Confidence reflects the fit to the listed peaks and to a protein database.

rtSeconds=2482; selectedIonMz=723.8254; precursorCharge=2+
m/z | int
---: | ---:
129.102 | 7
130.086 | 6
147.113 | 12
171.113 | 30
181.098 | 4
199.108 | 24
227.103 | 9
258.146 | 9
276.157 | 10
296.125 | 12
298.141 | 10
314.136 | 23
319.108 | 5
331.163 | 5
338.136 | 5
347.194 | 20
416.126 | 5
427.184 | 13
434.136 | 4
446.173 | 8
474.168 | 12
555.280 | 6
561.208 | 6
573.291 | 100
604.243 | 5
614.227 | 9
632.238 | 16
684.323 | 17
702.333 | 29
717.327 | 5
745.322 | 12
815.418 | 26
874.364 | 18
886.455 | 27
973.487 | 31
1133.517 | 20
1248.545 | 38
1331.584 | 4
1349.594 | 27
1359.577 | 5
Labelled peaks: 147.113 = y1 | 276.157 = y2 | 347.194 = y3 | 573.291 = y5 | 702.333 = y6 | 815.418 = y7 | 886.455 = y8 | 973.487 = y9 | 1133.517 = y10 | 1248.545 = y11 | 1349.594 = y12 | 199.108 = b2 | 314.136 = b3 | 474.168 = b4 | 632.238 = b6 | 745.322 = b7 | 874.364 = b8 | 129.102 = y1-H2O | 130.086 = y1-NH3 | 258.146 = y2-H2O | 555.280 = y5-H2O | 684.323 = y6-H2O | 1331.584 = y12-H2O | 181.098 = b2-H2O | 296.125 = b3-H2O | 614.227 = b6-H2O | 171.113 = a2 | 446.173 = a4 | 604.243 = a6 | 717.327 = a7 | 227.103 = internal EP | 298.141 = internal PEA | 319.108 = internal C(+57.02)SA | 427.184 = internal EPEA | 434.136 = internal DC(+57.02)SA
Top hit: PTDC(+57.02)SAIEPEAEK [99%]
PTMs: carbamidomethylation on C4; Monoisotopic mass: 1445.6344 Da; Mass error: +1.3 ppm; Bond coverage: 11 of 12; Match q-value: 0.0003; Precursor neutral mass: 1445.636 Da; Cleavage: one end was not made by the enzyme

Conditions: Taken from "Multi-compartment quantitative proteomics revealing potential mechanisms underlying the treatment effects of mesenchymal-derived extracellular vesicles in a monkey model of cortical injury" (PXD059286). The sample comes from Macaca mulatta. The enzyme used for digestion was trypsin. Data were collected with HCD fragmentation on Orbitrap Fusion Lumos.